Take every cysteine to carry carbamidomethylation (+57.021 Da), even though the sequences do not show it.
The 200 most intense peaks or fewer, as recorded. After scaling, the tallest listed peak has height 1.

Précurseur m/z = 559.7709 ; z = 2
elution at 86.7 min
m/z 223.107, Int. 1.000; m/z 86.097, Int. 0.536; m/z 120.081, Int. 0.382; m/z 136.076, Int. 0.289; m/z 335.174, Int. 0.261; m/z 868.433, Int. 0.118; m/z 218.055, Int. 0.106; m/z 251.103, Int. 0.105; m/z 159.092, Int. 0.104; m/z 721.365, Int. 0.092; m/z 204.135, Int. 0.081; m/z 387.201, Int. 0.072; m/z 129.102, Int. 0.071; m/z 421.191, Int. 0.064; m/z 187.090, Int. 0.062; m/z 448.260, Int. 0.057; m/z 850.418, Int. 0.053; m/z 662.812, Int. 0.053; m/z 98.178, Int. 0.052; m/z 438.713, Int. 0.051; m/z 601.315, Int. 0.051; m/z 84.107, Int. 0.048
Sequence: SYFSWLMGK
Confidence: 99%
Mods: none
Molecular formula: C54H75N11O13S
Calculated mass: 1117.5267 Da
Precursor mass error: +0.5 ppm
Matched intensity: 87%
Measured neutral mass: 1117.527 Da
Fragment assignments: a2 223.107 | imm L/I 86.097 | imm F 120.081 | imm Y 136.076 | y3 335.174 | y7 868.433 | b2 251.103 | imm W 159.092 | y6 721.365 | y2 204.135 | SWL internal 387.201 | y1-H2O 129.102 | y4 448.260 | y7-H2O 850.418

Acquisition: The study compares short-read, long-read and hybrid metagenomic assemblies for gene and protein prediction. For one human fecal sample from a healthy volunteer, metatranscriptomic and metaproteomic data were used to check the metagenome-based protein predictions. The single metaproteomic run is searched against the predicted protein databases. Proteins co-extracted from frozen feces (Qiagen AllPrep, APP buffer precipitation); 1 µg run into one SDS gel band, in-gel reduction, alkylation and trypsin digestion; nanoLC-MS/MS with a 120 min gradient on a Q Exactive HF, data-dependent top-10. Recorded for this sample: organism: human gut metagenome; material: feces; clinical group: healthy; extract: protein fraction from sequential DNA/RNA/protein extraction, in-gel tryptic digest. The peptides come from proteins digested with trypsin. The measurements were made on Q Exactive HF.